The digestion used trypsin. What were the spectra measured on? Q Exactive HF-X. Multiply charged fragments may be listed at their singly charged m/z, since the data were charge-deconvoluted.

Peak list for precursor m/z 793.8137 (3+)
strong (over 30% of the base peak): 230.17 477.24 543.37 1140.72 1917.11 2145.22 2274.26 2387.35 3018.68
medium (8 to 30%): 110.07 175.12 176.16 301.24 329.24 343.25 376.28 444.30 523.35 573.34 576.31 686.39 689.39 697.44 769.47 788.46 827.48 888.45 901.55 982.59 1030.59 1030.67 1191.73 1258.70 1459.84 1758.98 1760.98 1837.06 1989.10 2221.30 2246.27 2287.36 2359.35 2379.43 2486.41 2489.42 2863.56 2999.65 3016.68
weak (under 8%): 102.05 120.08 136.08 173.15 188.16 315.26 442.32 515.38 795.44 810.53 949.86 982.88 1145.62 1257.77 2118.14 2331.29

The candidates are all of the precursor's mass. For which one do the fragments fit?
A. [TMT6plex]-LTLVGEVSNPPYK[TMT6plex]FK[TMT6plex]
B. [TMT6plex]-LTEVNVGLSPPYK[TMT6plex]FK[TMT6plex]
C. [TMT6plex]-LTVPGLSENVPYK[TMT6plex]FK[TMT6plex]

Answer: C
Matched b and y ions by option: 6 for A, 6 for B and 9 for C.

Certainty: very strong
Explained peaks: 102.05: Imm-E, 120.08: Imm-F, 136.08: Imm-Y, 230.17: cleaved tag, 315.26: a1, 343.25: b1, 376.28: y1, 444.30: b2, 515.38: a3, 523.35: y2, 543.37: b3, 697.44: b5, 810.53: b6, 1140.72: y5, 1837.06: y12, 2379.43: parent